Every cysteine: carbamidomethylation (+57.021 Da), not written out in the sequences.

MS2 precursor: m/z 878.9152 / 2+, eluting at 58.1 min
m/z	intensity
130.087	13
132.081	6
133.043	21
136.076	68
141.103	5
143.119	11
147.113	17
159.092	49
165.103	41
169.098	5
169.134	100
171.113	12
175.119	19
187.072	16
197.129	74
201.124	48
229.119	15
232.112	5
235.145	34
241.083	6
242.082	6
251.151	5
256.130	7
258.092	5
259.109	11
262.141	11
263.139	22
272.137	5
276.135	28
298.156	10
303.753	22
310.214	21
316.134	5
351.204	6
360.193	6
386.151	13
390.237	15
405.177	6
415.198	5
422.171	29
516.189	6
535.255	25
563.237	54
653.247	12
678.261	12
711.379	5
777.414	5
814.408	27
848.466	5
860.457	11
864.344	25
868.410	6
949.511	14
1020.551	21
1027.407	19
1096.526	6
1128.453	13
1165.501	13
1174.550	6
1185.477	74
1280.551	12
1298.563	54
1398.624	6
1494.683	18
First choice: VYPVLGTYWDNCNR
Certainty: 0.99
Also possible: none
Elemental formula: C79H113N21O23S; Calculated mass: 1755.8039 Da; Mass error: +6.8 ppm; Intensity explained: 42%; Bond coverage: 10 of 13; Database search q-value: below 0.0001; Protein's organism: Equus caballus; Residues the ladder does not order: V1-Y2, N11-N13
Assigned peaks:
133.04,imm(C(cam))
136.08,imm(Y)
159.09,imm(W)
175.12,y1
235.15,a2
263.14,b2
272.14,y2-NH3
310.21,PVL internal
360.19,b3
563.24,y4
678.26,y5
864.34,y6
1027.41,y7
1128.45,y8
1185.48,y9
1280.55,y10-H2O
1298.56,y10
1494.68,y12

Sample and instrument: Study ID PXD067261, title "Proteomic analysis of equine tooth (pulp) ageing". Sample: Equus caballus. Label-free proteomics of horse cheek tooth dental pulp to characterise protein changes with ageing and dental disease. Teeth came from mature adult, old healthy and diseased (apical infection) horses, with old healthy teeth as age-matched controls for disease. Recorded for this sample: material: dental pulp of cheek tooth; extract: guanidine hydrochloride extract. The protease here was trypsin. Tandem mass spectra were obtained on Q Exactive HF.